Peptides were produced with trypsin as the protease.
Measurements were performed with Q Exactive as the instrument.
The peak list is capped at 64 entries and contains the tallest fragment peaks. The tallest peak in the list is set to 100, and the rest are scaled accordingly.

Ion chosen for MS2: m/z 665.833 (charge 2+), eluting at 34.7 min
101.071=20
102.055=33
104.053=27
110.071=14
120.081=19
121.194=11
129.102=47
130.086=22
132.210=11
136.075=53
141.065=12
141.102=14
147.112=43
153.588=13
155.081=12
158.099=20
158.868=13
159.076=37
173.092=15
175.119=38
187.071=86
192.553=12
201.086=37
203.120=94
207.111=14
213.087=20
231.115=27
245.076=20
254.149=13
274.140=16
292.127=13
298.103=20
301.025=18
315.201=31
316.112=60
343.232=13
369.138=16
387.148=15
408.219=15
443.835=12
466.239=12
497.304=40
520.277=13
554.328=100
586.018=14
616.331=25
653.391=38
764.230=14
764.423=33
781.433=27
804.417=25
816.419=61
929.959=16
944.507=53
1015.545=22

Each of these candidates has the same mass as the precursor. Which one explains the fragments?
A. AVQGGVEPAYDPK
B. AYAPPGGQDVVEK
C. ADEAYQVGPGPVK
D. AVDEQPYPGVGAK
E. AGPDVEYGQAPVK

C, that is, ADEAYQVGPGPVK.

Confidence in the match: very high, 99%
Peak annotations: y1 at 147.112; y3 at 343.232; y5 at 497.304; y6 at 554.328; y7 at 653.391; y9 at 944.507; y10 at 1015.545; b2 at 187.071; b3 at 316.112; b4 at 387.148; y1-H2O at 129.102; y1-NH3 at 130.086; y8-NH3 at 764.423; b3-H2O at 298.103; b4-H2O at 369.138; a2 at 159.076; internal GP at 155.081; internal EA-CO at 173.092; internal EA at 201.086; internal DE at 245.076; internal VGP at 254.149; internal YQ at 292.127; imm. Q at 101.071; imm. E at 102.055; imm. Y at 136.075